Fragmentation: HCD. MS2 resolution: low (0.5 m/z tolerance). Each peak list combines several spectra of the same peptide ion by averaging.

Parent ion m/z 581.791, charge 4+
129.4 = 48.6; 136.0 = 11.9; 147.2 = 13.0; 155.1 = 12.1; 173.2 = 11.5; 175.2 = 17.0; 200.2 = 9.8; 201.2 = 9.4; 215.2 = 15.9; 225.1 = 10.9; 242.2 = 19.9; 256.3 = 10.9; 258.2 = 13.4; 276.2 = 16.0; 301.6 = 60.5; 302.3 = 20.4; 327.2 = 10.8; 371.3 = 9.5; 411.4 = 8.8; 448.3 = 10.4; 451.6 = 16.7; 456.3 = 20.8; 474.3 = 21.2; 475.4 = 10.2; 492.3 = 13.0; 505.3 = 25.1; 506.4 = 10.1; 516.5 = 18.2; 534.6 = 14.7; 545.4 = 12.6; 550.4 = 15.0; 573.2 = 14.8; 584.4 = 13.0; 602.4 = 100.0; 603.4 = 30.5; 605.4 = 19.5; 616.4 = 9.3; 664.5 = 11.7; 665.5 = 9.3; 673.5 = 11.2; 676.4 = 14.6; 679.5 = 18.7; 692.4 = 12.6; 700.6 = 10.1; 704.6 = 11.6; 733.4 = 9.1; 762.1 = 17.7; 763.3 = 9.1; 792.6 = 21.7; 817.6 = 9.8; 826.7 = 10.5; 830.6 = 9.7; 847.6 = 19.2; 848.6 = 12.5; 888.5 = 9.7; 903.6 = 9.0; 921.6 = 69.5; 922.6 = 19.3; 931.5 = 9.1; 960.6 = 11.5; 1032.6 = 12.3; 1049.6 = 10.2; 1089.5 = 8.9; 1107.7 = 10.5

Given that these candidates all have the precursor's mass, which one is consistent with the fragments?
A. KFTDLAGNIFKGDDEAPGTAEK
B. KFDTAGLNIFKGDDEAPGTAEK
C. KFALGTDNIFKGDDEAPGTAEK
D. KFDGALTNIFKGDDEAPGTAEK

(A)

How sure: 99%
Peaks accounted for: {"y6": 602.4, "y6 2+": 301.6, "y6 isotope": 603.4, "y5": 505.3, "b4-H2O": 474.3, "b5": 605.4, "b8": 847.6, "b14 2+": 762.1, "y2 or b2": 276.2, "b6": 676.4, "b2-H2O or y2-H2O": 258.2, "y6-H2O": 584.4, "b4": 492.3, "y1": 147.2, "b8 isotope": 848.6, "y10": 1032.6, "b13 2+": 704.6, "b9": 960.6, "y7": 673.5, "b15 2+": 826.7, "b10": 1107.7, "y4": 448.3, "y5 isotope": 506.4, "b15-H2O 2+": 817.6, "b7": 733.4, "y11": 1089.5}